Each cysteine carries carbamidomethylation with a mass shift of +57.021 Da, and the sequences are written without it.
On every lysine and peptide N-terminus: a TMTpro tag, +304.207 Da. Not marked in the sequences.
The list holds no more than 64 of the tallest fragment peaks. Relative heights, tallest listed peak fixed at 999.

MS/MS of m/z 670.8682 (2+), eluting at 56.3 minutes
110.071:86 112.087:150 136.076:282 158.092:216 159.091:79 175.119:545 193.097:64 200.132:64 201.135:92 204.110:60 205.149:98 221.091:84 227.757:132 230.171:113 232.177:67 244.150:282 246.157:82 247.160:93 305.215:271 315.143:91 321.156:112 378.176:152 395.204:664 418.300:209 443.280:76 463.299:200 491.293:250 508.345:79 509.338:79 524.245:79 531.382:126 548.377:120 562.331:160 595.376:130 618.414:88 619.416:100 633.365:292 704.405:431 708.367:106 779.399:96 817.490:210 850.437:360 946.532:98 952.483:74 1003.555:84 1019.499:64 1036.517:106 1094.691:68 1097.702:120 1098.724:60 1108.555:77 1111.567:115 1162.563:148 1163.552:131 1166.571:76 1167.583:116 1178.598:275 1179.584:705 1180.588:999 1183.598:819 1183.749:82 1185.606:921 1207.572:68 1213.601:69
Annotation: y1 +R at 175.12, y3 +GY at 395.20, y4 +E at 524.25, y6 +AL at 708.37, y7 +A at 779.40, y8 +A at 850.44, b1 +W at 491.29, b2 +A at 562.33, b3 +A at 633.37, b4 +A at 704.41, b5 +L at 817.49, b6 +E at 946.53, b7 +G at 1003.56, y1-NH3 at 158.09, y2-NH3 at 321.16, y3-NH3 at 378.18, a1 at 463.30, imm(R-NH3) at 112.09, imm(Y) at 136.08, imm(W) at 159.09, tag ion at 305.22
Assignment: WAAALEGYR - very strong
Monoisotopic mass: 1339.7209 Da | Explained intensity: 39% | Bonds covered: 8 of 8 | Protein match: GA-binding protein alpha chain (GABPA, Q06546) | Residues: 166-174 | Species: Homo sapiens | Measured neutral mass: 1339.722 Da | Residues the ladder does not order: none

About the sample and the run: This sample is of Homo sapiens origin. The sample: material: cells. Digested with trypsin. Fragmentation method: HCD.